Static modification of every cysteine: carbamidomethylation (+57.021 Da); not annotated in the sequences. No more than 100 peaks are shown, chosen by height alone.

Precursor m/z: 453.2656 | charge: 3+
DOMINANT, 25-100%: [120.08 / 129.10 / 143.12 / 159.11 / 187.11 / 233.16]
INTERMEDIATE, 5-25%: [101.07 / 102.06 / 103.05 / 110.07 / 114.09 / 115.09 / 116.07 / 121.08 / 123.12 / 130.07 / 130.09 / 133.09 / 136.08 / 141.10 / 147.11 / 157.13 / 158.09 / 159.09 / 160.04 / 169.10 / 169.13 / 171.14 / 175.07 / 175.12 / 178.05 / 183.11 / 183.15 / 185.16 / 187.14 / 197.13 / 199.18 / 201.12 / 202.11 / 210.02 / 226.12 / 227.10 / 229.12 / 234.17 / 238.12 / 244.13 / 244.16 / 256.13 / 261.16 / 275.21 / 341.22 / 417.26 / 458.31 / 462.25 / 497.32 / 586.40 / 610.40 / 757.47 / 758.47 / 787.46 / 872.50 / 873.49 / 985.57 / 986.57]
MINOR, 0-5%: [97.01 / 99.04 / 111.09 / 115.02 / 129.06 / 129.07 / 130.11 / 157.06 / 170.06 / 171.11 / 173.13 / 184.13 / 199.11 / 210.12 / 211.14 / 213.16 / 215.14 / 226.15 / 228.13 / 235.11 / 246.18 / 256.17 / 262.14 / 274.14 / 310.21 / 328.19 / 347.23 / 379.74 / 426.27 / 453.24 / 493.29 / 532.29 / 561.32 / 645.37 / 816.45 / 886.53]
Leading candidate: VSSVLDFLRPPK (prob. 0.99)
Formula: C63H104N16O17
Precursor mass error: -1.2 ppm
Bonds covered: 10 of 11
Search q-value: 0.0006
Annotation:
* 120.08 = imm F
* 121.08 = imm F isotope
* 129.10 = y1-18
* 130.09 = y1-17
* 130.11 = y1-18 isotope
* 147.11 = y1
* 159.11 = a2
* 169.10 = b2-18
* 171.11 = y3(2+)
* 187.11 = b2
* 226.15 = y2-18
* 244.16 = y2
* 256.13 = b3-18
* 274.14 = b3
* 328.19 = int. VLD
* 341.22 = y3
* 417.26 = int. FLR
* 493.29 = y8(2+)
* 497.32 = y4
* 610.40 = y5
* 757.47 = y6
* 758.47 = y6 isotope
* 872.50 = y7

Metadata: Taxon: Xenopus laevis. Recorded for this sample: material: oocyte lysate, cross-linked, size-exclusion void-volume fractions; time: stage II oocyte. Digestion protease: trypsin. Measured on Q Exactive.